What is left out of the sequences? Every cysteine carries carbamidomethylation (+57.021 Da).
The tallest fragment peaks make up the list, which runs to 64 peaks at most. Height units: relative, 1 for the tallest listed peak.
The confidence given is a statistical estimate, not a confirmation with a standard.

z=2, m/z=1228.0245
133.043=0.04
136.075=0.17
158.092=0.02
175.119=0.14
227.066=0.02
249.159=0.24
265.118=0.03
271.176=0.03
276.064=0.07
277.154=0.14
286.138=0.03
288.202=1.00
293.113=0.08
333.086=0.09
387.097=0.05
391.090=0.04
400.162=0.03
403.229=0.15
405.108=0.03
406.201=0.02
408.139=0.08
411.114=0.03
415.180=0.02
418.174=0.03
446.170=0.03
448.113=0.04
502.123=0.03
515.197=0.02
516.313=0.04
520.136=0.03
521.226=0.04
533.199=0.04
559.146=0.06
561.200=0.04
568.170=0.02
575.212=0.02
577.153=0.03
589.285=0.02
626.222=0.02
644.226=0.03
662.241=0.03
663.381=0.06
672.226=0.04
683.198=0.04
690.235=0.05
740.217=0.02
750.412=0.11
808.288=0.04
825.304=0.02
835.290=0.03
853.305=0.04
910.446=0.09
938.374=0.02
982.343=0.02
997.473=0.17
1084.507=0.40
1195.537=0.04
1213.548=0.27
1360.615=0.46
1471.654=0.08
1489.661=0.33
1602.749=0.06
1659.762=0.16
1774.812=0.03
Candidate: IYEDCDGLEFESSCSFIDLR, 0.99
PTMs: only the fixed ones
Calculated monoisotopic mass: 2454.0355 Da
Cleavages seen: 18 of 19
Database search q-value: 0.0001
Residues whose order the peaks leave open: I1-Y2
Peak labels: Imm-C(cam) (133.043); Imm-Y (136.075); y1-NH3 (158.092); y1 (175.119); a2 (249.159); internal YE-CO (265.118); y2-NH3 (271.176); internal DC (276.064); b2 (277.154); internal DGL (286.138); y2 (288.202); internal YE (293.113); internal CDG (333.086); internal EDC-H2O (387.097); internal DCD (391.090); y3 (403.229); internal EDC (405.108); b3 (406.201); internal YED (408.139); internal DGLE (415.180); internal CDGL (446.170); internal DCDG (448.113); y4 (516.313); internal EDCD (520.136); b4 (521.226); internal YEDC (568.170); y5 (663.381); y6 (750.412); a7 (825.304); b7-H2O (835.290); b7 (853.305); y7 (910.446); y8 (997.473); y9 (1084.507); y10-H2O (1195.537); y10 (1213.548); y11 (1360.615); y12-H2O (1471.654); y12 (1489.661); y13 (1602.749); y14 (1659.762); y15 (1774.812)

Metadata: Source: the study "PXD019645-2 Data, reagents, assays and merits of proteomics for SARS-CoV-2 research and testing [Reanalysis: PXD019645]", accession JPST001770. The digesting enzyme was trypsin. Data were collected on Orbitrap Fusion Lumos.